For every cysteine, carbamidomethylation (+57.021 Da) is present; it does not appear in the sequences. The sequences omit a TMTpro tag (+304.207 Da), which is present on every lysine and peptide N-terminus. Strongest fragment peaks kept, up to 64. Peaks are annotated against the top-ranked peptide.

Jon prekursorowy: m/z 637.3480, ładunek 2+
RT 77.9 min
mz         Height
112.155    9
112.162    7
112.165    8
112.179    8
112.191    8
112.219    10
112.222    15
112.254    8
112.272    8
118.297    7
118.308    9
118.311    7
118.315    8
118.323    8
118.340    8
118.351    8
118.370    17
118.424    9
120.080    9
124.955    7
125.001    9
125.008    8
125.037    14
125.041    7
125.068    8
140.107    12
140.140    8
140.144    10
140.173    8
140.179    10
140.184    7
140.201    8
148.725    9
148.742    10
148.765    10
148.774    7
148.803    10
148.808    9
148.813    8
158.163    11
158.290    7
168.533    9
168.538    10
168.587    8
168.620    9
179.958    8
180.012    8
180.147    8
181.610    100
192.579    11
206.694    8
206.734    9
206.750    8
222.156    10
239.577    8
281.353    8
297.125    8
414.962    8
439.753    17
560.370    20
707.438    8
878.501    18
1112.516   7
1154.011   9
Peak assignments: immonium F = 120.080 | y2 = 297.125 | b3 = 560.370 | b4 = 707.438 | b6 = 878.501
Shortlist:
  ALAFNGVMF, probability 60%
  something else, probability 40%
Observed mass: 1272.681 Da

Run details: organism=Homo sapiens. Sample details: material: Merkel cell carcinoma cells. Enzyme used for proteolysis: trypsin. Peptides were fragmented with HCD and the spectra were recorded on Orbitrap Eclipse.